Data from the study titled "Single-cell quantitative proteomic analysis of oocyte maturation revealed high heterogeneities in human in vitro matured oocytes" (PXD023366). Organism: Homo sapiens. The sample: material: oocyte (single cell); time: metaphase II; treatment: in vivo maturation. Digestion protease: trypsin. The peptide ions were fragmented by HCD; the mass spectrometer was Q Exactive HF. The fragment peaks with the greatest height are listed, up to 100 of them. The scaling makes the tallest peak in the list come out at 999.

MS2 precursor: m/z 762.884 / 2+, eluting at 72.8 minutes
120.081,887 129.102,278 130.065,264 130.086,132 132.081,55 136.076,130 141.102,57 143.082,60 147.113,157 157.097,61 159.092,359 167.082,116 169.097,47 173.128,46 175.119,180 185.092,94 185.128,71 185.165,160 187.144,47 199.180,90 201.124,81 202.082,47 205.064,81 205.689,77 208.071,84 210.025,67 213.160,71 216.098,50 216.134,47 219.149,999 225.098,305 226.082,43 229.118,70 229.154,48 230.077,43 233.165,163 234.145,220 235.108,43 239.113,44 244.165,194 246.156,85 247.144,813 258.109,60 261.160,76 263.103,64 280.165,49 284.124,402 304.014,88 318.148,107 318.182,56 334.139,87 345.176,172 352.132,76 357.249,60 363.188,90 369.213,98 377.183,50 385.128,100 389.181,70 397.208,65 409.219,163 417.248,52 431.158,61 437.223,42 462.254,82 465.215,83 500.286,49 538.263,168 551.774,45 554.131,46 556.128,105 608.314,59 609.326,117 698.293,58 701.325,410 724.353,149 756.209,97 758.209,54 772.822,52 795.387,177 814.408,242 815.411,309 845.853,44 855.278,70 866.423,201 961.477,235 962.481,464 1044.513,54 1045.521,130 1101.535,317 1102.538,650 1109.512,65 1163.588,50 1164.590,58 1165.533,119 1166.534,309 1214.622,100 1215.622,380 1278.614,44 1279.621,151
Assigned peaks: {"175.119": "y1 +R", "246.156": "y2 +A", "409.219": "y3 +Y", "538.263": "y4 +E", "701.325": "y5 +Y", "814.408": "y6 +L", "961.477": "y7 +F", "1165.533": "y9 +GM[Oxidation]", "1278.614": "y10 +L", "247.144": "b2 +VF", "417.248": "b4 +LG", "1044.513": "y8-CH4SO", "1101.535": "y9-CH4SO", "1214.622": "y10-CH4SO", "500.286": "b5-CH4SO", "219.149": "a2", "318.148": "internal LGM[Oxidation]", "318.182": "internal FLG", "352.132": "internal GM[Oxidation]F", "465.215": "internal FLGM[Oxidation]", "120.081": "F immonium", "136.076": "Y immonium"}
Top candidate: VFLGM[Oxidation]FLYEYAR (99%)
Chemical formula: C74H105N15O18S | Explained intensity: 36% | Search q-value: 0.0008 | From protein: Albumin (ALB, P02768) | Taxon: Homo sapiens